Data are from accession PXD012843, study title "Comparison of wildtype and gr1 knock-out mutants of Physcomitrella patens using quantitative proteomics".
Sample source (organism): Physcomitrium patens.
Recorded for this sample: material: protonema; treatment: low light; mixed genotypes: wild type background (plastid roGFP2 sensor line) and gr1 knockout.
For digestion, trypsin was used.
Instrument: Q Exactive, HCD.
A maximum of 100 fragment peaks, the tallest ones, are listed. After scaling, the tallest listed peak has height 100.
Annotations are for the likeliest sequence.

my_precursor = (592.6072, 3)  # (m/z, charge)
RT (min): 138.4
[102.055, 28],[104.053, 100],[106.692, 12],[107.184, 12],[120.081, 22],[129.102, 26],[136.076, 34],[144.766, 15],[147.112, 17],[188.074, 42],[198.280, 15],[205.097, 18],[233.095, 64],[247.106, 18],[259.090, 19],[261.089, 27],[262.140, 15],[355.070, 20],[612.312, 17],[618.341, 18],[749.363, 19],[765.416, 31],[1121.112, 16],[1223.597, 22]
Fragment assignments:
| m/z | ion |
|---|---|
| 147.112 | y1 |
| 262.140 | y2 |
| 618.341 | y5 |
| 765.416 | y6 |
| 1223.597 | y10 |
| 612.312 | y10++ |
| 261.089 | b2 |
| 129.102 | y1-H2O |
| 749.363 | y12-H2O++ |
| 233.095 | a2 |
| 259.090 | EE internal |
| 102.055 | immonium E |
| 104.053 | immonium M |
| 120.081 | immonium F |
| 136.076 | immonium Y |
Candidate peptides:
  MEEYSEELFDKLDK, very likely
Mods: none
Calculated monoisotopic mass: 1774.7971 Da
Mass error: +1.5 ppm
Explained intensity: 73%
Bonds covered: 6 of 13
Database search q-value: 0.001
Stretches of unproven order: M1-E2, E3-Y4, S5-L8, D10-L12